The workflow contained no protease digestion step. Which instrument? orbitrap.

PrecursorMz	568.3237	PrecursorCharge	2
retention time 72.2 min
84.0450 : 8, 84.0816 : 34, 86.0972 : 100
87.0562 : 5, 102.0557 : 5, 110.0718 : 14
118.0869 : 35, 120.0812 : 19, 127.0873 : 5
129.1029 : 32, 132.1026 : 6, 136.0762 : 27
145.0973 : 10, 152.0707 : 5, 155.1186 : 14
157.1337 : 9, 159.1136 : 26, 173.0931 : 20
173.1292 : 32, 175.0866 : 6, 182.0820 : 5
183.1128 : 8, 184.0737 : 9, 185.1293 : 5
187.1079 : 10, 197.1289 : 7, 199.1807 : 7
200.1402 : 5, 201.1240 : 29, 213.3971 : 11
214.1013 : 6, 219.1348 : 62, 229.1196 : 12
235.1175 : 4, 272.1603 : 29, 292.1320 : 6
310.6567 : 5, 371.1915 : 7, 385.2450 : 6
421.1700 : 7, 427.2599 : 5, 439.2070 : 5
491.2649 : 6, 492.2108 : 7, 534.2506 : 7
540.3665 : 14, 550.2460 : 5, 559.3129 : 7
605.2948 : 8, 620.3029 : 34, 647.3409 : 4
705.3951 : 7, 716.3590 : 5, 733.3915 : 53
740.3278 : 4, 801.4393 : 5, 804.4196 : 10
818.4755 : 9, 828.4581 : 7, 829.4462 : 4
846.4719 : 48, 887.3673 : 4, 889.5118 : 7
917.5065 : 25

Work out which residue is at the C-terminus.
Valine (V)

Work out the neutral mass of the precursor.
1134.633 Da, obtained as 2 × (m/z − 1.00728).

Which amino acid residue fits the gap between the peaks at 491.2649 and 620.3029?
The two peaks differ by 129.0380; this matches glutamate (E), residue mass 129.0426.

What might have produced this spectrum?
* KAYQELLATV, probability 0.99

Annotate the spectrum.
y1 at 118.0869 | y2 at 219.1348 | b2 at 200.1402 | b4 at 491.2649 | b5 at 620.3029 | b5 2+ at 310.6567 | b6 at 733.3915 | b7 at 846.4719 | b8 at 917.5065 | y2-H2O at 201.1240 | y3-H2O at 272.1603 | y4-H2O at 385.2450 | b2-NH3 at 183.1128 | b6-NH3 at 716.3590 | b7-H2O at 828.4581 | b7-NH3 at 829.4462 | a6 at 705.3951 | a7 at 818.4755 | a8 at 889.5118 | precursor-H2O 2+ at 559.3129 | internal AT-CO at 145.0973 | internal LA-CO at 157.1337 | internal AT at 173.0931 | internal LA at 185.1293 | internal YQ at 292.1320 | internal QEL at 371.1915 | internal YQE at 421.1700 | internal ELLA at 427.2599 | internal AYQE at 492.2108 | Imm-E-H2O at 84.0450 | Imm-K-NH3 at 84.0816 | Imm-L/I at 86.0972 | Imm-E at 102.0557 | Imm-Y at 136.0762